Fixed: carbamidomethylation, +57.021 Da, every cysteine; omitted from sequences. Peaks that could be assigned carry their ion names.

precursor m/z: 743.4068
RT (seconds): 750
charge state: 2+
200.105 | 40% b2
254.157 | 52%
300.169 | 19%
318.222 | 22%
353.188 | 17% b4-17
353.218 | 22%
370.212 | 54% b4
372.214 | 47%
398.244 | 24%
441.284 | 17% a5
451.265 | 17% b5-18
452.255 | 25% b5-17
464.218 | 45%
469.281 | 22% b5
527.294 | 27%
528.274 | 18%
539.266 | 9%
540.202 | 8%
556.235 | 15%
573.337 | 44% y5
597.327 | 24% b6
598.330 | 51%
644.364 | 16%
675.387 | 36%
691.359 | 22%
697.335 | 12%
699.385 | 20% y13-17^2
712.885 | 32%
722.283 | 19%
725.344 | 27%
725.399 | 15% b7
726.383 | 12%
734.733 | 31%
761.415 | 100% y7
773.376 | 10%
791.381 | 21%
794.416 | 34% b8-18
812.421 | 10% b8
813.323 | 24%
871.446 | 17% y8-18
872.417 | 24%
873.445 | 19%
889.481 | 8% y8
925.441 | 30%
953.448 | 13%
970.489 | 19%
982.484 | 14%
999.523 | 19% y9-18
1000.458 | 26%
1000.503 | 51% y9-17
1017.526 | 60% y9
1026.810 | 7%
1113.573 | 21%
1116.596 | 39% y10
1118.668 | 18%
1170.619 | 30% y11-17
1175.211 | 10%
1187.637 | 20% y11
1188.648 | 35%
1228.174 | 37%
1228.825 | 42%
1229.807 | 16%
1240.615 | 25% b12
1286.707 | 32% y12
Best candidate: AQVAVQQSTQQAVK 0.99
Theoretical neutral mass: 1484.7947 Da
Matched intensity: 44%
Bond coverage: 9 of 13
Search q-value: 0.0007
Precursor neutral mass: 1484.799 Da

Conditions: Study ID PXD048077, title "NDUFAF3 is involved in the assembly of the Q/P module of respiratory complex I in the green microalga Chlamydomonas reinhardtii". The sample originates from Chlamydomonas reinhardtii. Sample conditions: material: purified mitochondria; extract: immunoprecipitation eluate. Digest: trypsin. Data acquired on Q Exactive.